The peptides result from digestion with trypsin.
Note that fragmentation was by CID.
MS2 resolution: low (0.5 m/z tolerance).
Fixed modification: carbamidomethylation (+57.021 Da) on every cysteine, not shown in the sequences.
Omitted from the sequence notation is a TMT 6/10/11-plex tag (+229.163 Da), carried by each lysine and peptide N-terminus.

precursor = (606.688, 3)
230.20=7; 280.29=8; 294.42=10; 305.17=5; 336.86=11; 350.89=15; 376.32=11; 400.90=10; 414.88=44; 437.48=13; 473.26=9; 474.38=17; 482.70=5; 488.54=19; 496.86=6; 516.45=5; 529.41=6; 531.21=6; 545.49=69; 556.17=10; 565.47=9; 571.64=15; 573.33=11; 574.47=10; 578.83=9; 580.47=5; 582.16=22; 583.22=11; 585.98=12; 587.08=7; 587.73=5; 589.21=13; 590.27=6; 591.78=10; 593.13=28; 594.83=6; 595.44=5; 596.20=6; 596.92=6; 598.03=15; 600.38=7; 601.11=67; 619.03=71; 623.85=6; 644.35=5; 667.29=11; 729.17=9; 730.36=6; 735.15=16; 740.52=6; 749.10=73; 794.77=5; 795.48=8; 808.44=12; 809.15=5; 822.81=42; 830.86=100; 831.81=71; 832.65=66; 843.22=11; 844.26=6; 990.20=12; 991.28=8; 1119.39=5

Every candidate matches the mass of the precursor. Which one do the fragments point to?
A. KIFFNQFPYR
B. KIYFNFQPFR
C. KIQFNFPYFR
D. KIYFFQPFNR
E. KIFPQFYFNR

KIQFNFPYFR, candidate C. b and y ions with a match: 7 for A, 6 for B, 14 for C, 5 for D and 6 for E.

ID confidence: almost certain
Peak annotations: 294.42 = b1²⁺ | 305.17 = y2-NH3 | 350.89 = b2²⁺ | 414.88 = b3²⁺ | 488.54 = b4²⁺ | 545.49 = b5²⁺ | 582.16 = y4 | 601.11 = prec-H2O³⁺ | 619.03 = b6²⁺ | 667.29 = b7²⁺ | 729.17 = y5 | 749.10 = b8²⁺ | 822.81 = b9²⁺ | 843.22 = y6 | 844.26 = y6 M+1